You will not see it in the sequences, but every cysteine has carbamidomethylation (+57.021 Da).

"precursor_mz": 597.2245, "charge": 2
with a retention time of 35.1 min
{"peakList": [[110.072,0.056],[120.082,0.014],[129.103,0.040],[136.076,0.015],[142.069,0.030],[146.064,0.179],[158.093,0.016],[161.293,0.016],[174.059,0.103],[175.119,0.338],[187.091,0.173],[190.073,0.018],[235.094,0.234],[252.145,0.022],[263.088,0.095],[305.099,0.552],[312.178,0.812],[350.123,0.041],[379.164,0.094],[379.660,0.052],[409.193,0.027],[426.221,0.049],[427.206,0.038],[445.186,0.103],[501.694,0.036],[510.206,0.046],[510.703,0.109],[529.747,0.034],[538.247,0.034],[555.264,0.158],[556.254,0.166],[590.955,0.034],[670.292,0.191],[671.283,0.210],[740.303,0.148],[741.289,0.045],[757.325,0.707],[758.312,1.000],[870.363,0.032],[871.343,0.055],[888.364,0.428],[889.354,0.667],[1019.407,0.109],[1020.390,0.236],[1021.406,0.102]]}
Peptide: [Carbamyl]-MMMSDENHR (90%)
Formula: C44H72N16O17S3
Organism: Homo sapiens
Stretches of unproven order: none
Fragment annotation: immonium H at 110.07, y1-NH3 at 158.09, y1 at 175.12, int. MM-CO at 235.09, int. MM at 263.09, y2 at 312.18, int. MMS at 350.12, y6²⁺ at 379.16, y3-NH3 at 409.19, y3 at 426.22, y8-NH3²⁺ at 501.69, y8²⁺ at 510.21, y4 at 555.26, y5 at 670.29, y6-NH3 at 740.30, y6 at 757.33, y7-NH3 at 871.34, y7 at 888.36, y8 at 1019.41

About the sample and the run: This one is from Homo sapiens. Fragmentation method: HCD.